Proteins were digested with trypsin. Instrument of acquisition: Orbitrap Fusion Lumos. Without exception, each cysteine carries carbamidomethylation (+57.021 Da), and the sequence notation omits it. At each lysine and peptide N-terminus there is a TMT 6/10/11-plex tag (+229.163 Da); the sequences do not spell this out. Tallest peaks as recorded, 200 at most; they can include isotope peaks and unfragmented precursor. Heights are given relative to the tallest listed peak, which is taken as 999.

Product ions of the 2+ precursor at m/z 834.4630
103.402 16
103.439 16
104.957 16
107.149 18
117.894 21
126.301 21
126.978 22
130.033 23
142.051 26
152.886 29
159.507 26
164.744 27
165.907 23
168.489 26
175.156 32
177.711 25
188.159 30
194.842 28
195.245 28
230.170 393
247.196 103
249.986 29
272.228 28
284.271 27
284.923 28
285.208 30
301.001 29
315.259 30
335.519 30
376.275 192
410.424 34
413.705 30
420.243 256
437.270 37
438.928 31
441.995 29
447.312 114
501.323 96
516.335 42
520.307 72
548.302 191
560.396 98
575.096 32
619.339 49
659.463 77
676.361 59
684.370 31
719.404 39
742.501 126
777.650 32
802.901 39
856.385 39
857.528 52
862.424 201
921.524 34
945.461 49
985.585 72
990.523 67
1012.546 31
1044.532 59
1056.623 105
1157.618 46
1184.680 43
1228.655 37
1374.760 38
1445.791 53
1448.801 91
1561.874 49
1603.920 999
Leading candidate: W(kyn)QAGADM(ox)VLAK
Confidence: 90%
Modified residues: oxidation to kynurenine on W1 and oxidation on M7
Chemical formula: C68[13C]8H124N16[15N]2O21S
Calculated mass: 1666.9118 Da
Mass error: -0.2 ppm
Matched intensity: 47%
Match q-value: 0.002
Interpreted peaks:
cleaved tag: 230.17
y1: 376.28
b1: 420.24
y2: 447.31
a2: 520.31
b2: 548.30
y3: 560.40
b3: 619.34
y4: 659.46
b4: 676.36
y5-CH4SO: 742.50
y6-CH4SO: 857.53
b6: 862.42
y6: 921.52
b7-CH4SO: 945.46
y8-CH4SO: 985.59
b8-CH4SO: 1044.53
y9-CH4SO: 1056.62
b9-CH4SO: 1157.62
y10-CH4SO: 1184.68
b10-CH4SO: 1228.66